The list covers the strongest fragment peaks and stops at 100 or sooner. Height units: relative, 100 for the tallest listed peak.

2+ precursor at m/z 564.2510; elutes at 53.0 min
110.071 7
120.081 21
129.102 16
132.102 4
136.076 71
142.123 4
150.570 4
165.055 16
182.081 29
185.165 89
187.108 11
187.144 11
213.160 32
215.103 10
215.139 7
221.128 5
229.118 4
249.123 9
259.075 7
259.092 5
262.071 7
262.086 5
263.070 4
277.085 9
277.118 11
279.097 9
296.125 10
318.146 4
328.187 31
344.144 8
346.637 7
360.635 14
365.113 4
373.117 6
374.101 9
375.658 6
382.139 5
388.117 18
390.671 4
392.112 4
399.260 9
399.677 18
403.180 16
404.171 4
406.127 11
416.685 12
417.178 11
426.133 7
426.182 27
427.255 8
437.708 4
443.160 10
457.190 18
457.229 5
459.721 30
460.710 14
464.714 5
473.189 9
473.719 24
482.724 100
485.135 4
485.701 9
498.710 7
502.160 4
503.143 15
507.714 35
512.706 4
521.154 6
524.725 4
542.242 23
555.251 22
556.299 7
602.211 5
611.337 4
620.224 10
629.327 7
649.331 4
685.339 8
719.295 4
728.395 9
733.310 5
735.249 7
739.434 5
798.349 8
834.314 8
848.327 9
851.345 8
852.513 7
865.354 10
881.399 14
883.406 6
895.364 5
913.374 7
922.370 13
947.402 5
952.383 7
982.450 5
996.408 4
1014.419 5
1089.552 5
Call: LVDVEEM[Oxidation]NY, 99%
PTMs: oxidation on M7
Chemical formula: C48H74N10O19S
Mass error: +2.0 ppm
Backbone bonds with an ion: 7 of 8
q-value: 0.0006
Taxon: Homo sapiens
Identified fragments:
136.076 Imm-Y
182.081 y1
185.165 a2
213.160 b2
279.097 y2-NH3
296.125 y2
328.187 b3
344.144 int(DVE)
388.117 int(EEM[Oxidation]-H2O)
399.260 a4
406.127 int(EEM[Oxidation])
426.133 y3-NH3
427.255 b4
443.160 y3
473.189 int(DVEE)
556.299 b5
685.339 b6
851.345 y7-CH4SO

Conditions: This one is from Homo sapiens. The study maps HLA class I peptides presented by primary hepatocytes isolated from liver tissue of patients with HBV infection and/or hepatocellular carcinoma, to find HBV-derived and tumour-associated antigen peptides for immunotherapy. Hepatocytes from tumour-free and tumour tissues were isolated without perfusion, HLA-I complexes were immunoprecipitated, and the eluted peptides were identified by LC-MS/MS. Sample details: extract: HLA-I bound peptides (immunoprecipitation). Protease: none. Instrument: Orbitrap Fusion Lumos, HCD.